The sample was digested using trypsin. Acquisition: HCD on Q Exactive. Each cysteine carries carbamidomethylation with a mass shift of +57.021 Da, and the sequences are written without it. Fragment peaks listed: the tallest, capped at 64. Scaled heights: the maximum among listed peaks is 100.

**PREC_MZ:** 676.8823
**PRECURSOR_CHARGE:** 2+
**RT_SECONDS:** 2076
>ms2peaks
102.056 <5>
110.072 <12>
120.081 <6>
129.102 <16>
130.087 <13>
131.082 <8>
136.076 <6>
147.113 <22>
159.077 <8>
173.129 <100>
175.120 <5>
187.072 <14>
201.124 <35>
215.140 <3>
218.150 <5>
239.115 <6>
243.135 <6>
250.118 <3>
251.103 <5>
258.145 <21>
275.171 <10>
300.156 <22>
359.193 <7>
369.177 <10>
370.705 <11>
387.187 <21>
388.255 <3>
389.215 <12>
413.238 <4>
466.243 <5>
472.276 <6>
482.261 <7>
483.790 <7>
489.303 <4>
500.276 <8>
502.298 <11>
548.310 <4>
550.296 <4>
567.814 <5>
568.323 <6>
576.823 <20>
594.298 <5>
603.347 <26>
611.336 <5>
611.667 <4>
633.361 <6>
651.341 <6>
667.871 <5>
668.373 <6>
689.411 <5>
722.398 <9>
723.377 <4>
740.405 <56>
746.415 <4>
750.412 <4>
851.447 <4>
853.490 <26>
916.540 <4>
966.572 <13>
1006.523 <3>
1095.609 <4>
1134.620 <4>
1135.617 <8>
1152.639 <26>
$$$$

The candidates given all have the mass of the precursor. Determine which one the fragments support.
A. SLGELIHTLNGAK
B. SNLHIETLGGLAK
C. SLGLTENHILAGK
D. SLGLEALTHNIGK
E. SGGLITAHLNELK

Choose A, SLGELIHTLNGAK. How many b and y ions does each candidate match? 22 for A, 5 for B, 11 for C, 11 for D and 2 for E.

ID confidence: very strong
Marked peaks: 102.056 (imm E) | 110.072 (imm H) | 129.102 (y1-H2O) | 130.087 (y1-NH3) | 147.113 (y1) | 159.077 (int(GE-CO)) | 173.129 (a2) | 187.072 (int(GE)) | 201.124 (b2) | 215.140 (int(TL)) | 218.150 (y2) | 239.115 (int(HT)) | 243.135 (int(EL)) | 258.145 (b3) | 275.171 (y3) | 300.156 (int(LGE)) | 359.193 (a4) | 369.177 (b4-H2O) | 370.705 (y7^2) | 387.187 (b4) | 389.215 (y4) | 413.238 (int(LGEL)) | 466.243 (int(HTLN)) | 472.276 (a5) | 482.261 (b5-H2O) | 483.790 (y9^2) | 500.276 (b5) | 502.298 (y5) | 548.310 (y10^2) | 567.814 (y11-H2O^2) | 576.823 (y11^2) | 603.347 (y6) | 633.361 (y12^2) | 667.871 (p-H2O^2) | 668.373 (p-NH3^2) | 722.398 (y7-H2O) | 723.377 (y7-NH3) | 740.405 (y7) | 750.412 (b7) | 853.490 (y8) | 966.572 (y9) | 1095.609 (y10) | 1134.620 (y11-H2O) | 1135.617 (b11) | 1152.639 (y11)